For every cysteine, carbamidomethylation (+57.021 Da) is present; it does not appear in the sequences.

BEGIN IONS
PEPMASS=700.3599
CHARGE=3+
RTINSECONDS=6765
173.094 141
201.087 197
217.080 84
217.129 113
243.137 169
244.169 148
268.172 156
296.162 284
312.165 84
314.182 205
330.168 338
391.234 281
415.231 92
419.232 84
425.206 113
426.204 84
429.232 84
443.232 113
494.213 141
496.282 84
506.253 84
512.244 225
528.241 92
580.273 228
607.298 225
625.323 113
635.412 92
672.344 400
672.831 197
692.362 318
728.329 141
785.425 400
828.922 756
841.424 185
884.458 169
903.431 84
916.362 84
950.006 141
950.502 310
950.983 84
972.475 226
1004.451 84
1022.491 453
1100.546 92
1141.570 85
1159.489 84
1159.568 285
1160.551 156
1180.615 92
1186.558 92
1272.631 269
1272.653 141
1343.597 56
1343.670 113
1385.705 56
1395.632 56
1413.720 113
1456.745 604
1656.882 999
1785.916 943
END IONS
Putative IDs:
1. EALESLLALHSNESVDFPK (high)
Chemical formula: C93H147N23O32
Theoretical neutral mass: 2098.0582 Da
Precursor error: -0.2 ppm
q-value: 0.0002
Source protein: Uncharacterized protein (D915_004263, A0A2H1C5M7)
Peak labels: 1656.88 [y15] | 1785.92 [y16] | 828.92 [y15 2+] | 1456.75 [y13] | 1022.49 [y9] | 672.34 [y12 2+] | 785.43 [y14 2+] | 330.17 [LES internal] | 692.36 [y6] | 950.50 [y17 2+ 13C] | 1159.57 [y10] | 296.16 [b3-H2O] | 391.23 [y3] | 1272.63 [y11] | 580.27 [y10 2+] | 512.24 [b5-H2O] | 201.09 [b2] | 243.14 [LE internal] | 884.46 [y16-H2O 2+] | 244.17 [y2] | 173.09 [a2] | 950.01 [y17 2+] | 425.21 [b4-H2O] | 625.32 [b6-H2O] | 1343.67 [y12] | 506.25 [y4] | 1004.45 [y9-H2O]

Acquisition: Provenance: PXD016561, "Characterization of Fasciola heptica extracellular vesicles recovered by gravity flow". Source organism: Fasciola hepatica. Conditions of this sample: material: extracellular vesicles from excretory-secretory products; time: adult stage, 5 h culture; extract: gravity flow dialysis isolation. Digestion was done with trypsin.